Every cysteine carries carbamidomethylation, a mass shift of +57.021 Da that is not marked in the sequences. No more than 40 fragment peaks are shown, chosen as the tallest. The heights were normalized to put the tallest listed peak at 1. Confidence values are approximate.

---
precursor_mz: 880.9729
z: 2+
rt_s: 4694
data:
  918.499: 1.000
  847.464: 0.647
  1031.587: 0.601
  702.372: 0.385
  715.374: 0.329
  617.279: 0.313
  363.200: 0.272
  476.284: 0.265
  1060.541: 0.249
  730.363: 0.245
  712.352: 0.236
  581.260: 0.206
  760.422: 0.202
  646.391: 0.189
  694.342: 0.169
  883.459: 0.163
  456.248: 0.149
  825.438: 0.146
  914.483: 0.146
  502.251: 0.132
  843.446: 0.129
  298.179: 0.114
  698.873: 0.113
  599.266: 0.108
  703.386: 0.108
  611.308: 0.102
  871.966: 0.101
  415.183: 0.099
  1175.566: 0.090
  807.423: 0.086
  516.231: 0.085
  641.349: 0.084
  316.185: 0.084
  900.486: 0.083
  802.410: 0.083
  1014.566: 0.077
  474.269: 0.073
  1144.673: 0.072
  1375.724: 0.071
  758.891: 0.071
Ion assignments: 363.200: y3 +STR | 476.284: y4 +I | 646.391: y6 +GI | 847.464: y8 +SN | 918.499: y9 +A | 1031.587: y10 +L | 1144.673: y11 +L | 316.185: b3 +TTL | 502.251: b5 +AD | 617.279: b6 +D | 730.363: b7 +L | 843.446: b8 +L | 914.483: b9 +A | 900.486: y9-H2O | 1014.566: y10-NH3 | 298.179: b3-H2O | 599.266: b6-H2O | 712.352: b7-H2O | 825.438: b8-H2O | 702.372: a7 | 871.966: prec-H2O^2 | 415.183: int. LADD
Top candidate: TTLADDLLASNGIISTR
Assignment confidence: 0.99
Modifications: none | Elemental formula: C74H129N21O28 | Theoretical neutral mass: 1759.9316 Da | Explained intensity: 69% | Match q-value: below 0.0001 | Precursor neutral mass: 1759.931 Da

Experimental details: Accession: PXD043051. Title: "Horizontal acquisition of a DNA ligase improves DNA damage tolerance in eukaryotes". The sample derives from Adineta vaga. Sample conditions: material: whole animal soluble protein extract. The enzyme used for digestion was trypsin. Recorded on timsTOF Pro.